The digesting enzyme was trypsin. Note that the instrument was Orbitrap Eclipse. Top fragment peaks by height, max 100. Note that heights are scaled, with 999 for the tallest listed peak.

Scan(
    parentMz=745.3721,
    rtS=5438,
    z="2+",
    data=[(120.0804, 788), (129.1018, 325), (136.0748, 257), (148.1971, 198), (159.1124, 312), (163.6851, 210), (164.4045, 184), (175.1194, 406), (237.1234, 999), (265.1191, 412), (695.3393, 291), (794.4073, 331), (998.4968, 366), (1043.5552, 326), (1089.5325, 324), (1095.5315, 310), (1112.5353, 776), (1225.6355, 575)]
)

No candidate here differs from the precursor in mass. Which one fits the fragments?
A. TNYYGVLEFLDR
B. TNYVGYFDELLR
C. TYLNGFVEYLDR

Candidate C: TYLNGFVEYLDR. Matched b and y ion counts: 1 for A, 1 for B and 7 for C.

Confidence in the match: very strong, 99%
Interpreted peaks: 120.0804 F immonium, 136.0748 Y immonium, 175.1194 y1, 237.1234 a2, 265.1191 b2, 695.3393 y5, 794.4073 y6, 998.4968 y8, 1112.5353 y9, 1225.6355 y10